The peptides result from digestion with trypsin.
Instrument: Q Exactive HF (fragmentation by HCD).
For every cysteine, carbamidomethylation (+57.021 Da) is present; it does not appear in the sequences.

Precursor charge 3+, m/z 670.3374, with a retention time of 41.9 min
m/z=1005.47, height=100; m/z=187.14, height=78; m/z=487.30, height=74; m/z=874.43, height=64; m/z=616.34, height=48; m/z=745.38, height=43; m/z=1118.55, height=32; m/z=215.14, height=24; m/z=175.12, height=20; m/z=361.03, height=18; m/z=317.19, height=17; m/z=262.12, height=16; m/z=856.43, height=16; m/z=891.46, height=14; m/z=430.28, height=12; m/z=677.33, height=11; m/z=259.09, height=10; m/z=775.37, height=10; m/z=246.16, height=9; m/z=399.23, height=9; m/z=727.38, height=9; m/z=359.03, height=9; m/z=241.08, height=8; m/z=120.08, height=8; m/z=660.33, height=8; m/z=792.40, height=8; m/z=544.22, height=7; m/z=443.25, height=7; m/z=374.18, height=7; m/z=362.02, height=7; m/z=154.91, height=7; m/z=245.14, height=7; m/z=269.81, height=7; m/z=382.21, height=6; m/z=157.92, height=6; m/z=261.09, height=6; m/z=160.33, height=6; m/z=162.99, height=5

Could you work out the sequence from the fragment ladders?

The neutral mass of the precursor (m/z 670.3374, 3+) is 2007.990 Da.

Take water plus a proton (19.018) as the start and read the y series from the C-terminus:
y1 175.12: +156.10 = R
y2 246.16: +71.04 = A
y3 317.19: +71.03 = A
y4 430.28: +113.09 = L/I
y5 487.30: +57.02 = G
y6 616.34: +129.04 = E
y7 745.38: +129.04 = E
y8 874.43: +129.05 = E
y9 1005.47: +131.04 = M
y10 1118.55: +113.08 = L/I
Interval from the last y ion to the full peptide (MH+): 890.45 = a gap, left open

b ions: N-terminus first, starting mass one proton (1.007):
b2 215.14: +214.13 = a gap consistent with L/I + T
b ion 792.40: +577.26 = a gap, left open
b ion 891.46: +99.06 = V

From these steps alone: {214.13}{577.26}VLMEEEGLAAR. Each L may be isoleucine.

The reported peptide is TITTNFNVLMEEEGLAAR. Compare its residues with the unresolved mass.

214.13 = TI (calculated 214.132)
577.26 = TTNFN (calculated 577.250)
Total: 2007.994 Da calculated, 2007.990 Da from the precursor.

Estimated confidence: 99%
Interpreted peaks:
- F immonium, 120.08
- y1, 175.12
- a2, 187.14
- b2, 215.14
- EE-H2O internal, 241.08
- y2, 246.16
- EE internal, 259.09
- ME internal, 261.09
- NF internal, 262.12
- y3, 317.19
- LME internal, 374.18
- b4-H2O, 399.23
- y4, 430.28
- y5, 487.30
- y6, 616.34
- b6-H2O, 660.33
- y7-H2O, 727.38
- y7, 745.38
- b7-NH3, 775.37
- b7, 792.40
- y8-H2O, 856.43
- y8, 874.43
- b8, 891.46
- y9, 1005.47
- y10, 1118.55